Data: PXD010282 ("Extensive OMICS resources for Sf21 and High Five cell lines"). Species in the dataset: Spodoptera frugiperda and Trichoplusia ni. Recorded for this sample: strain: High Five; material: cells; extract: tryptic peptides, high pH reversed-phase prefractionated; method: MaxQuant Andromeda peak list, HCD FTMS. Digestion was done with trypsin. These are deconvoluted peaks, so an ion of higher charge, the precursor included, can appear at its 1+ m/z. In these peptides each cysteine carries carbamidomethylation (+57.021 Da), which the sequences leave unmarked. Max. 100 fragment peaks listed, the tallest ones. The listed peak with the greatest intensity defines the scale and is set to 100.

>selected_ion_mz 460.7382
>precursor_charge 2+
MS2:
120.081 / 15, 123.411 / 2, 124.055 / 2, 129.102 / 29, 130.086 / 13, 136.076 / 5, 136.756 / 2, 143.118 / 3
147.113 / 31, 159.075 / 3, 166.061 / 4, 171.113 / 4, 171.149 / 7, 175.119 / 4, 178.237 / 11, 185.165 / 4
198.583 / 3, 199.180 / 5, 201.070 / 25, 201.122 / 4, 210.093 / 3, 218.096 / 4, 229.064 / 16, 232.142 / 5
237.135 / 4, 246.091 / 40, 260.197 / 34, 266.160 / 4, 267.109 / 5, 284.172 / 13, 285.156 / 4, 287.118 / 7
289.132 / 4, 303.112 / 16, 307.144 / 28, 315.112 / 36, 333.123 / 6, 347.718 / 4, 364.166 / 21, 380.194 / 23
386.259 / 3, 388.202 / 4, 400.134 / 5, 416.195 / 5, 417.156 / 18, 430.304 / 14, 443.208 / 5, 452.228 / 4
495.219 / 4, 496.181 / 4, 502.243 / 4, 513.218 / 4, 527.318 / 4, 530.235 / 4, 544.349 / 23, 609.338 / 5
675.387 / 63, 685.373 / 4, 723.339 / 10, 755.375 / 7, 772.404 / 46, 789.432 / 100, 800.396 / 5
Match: MNMNGILK
Est. probability: 99%
Elemental formula: C38H69N11O11S2; Theoretical neutral mass: 919.4619 Da; Error: -0.1 ppm; Cleavages seen: 6 of 7; Neutral mass: 919.462 Da; Residues whose order the peaks leave open: G5-I6
Marked peaks:
147.113 y1
260.197 y2
430.304 y4
544.349 y5
675.387 y6
789.432 y7
246.091 b2
129.102 y1-H2O
130.086 y1-NH3
527.318 y5-NH3
772.404 y7-NH3
229.064 b2-NH3
218.096 a2
452.228 parent-NH3^2+
143.118 int. GI-CO
171.113 int. GI
285.156 int. NGI
303.112 int. MNG
416.195 int. MNGI
417.156 int. NMNG